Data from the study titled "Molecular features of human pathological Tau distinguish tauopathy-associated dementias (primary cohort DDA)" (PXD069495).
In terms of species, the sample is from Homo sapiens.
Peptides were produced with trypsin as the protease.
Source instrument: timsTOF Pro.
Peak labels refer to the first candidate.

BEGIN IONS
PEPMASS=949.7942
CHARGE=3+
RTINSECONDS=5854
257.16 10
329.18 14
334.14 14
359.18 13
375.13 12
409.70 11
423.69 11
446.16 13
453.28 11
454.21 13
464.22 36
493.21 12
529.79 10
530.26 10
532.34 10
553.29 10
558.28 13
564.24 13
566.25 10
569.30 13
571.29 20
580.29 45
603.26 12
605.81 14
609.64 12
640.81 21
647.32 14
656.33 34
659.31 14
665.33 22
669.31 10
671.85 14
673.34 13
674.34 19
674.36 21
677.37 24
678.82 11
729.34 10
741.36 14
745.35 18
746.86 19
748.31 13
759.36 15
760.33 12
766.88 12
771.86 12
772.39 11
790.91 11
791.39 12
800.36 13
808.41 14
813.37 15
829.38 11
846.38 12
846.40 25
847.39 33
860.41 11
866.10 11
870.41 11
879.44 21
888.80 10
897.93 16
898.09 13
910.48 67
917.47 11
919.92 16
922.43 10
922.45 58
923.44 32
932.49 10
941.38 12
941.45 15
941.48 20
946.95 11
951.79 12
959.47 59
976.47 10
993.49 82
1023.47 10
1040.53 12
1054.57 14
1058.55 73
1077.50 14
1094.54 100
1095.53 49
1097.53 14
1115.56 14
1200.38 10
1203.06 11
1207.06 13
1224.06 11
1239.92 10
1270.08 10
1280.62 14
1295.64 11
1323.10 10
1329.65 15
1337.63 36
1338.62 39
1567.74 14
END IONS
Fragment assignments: none
Putative IDs: no peptide assigned
Measured neutral mass: 2846.361 Da